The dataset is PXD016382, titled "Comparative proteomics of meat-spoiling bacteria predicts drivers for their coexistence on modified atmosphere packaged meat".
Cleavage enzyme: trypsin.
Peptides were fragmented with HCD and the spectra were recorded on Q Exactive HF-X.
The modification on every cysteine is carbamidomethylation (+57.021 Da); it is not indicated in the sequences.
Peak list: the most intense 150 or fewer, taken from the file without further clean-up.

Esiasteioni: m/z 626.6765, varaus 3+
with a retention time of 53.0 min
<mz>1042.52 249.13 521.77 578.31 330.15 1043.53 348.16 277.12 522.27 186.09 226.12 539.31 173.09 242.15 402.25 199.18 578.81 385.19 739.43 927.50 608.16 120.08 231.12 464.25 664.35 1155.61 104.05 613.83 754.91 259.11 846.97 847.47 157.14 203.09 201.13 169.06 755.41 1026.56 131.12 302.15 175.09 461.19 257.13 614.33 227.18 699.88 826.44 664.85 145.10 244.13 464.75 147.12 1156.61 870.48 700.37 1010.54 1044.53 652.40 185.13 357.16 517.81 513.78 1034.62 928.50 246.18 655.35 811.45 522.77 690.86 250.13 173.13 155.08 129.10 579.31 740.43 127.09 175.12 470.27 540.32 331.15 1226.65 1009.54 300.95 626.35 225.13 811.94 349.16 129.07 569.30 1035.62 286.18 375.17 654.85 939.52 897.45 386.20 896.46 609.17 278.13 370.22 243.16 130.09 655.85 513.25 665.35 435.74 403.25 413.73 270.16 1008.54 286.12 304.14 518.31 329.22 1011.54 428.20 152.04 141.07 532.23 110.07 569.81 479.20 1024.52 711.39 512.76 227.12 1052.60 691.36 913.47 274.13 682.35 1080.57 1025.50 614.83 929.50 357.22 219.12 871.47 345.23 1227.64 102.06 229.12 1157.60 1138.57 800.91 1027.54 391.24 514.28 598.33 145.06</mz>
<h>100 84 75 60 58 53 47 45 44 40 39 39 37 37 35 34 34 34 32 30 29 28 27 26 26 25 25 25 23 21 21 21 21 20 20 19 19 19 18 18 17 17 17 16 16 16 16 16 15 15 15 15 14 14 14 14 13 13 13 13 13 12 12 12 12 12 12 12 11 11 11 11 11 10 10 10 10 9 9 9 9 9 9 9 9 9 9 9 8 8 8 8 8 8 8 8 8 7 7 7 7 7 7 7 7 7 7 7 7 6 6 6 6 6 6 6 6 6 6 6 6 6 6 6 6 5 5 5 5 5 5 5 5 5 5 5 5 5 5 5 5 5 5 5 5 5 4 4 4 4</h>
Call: GQAISIDLDKDDTFIVK
Match probability: 90%
Modifications: none
Formula: C83H136N20O29
Error: +15.7 ppm
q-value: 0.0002
Observed mass: 1877.008 Da
Annotation: 120.08 [Imm-F], 129.10 [y1-H2O], 130.09 [y1-NH3], 147.12 [y1], 169.06 [b2-NH3], 186.09 [b2], 246.18 [y2], 257.13 [b3], 370.22 [b4], 654.85 [y11^2+], 655.35 [y11^2+ iso1], 655.85 [y11^2+ iso2], 711.39 [y12^2+], 754.91 [y13^2+], 755.41 [y13^2+ iso1], 811.45 [y14^2+], 811.94 [y14^2+ iso1], 846.97 [y15^2+], 847.47 [y15^2+ iso1], 896.46 [b9-NH3], 913.47 [b9], 1080.57 [y9]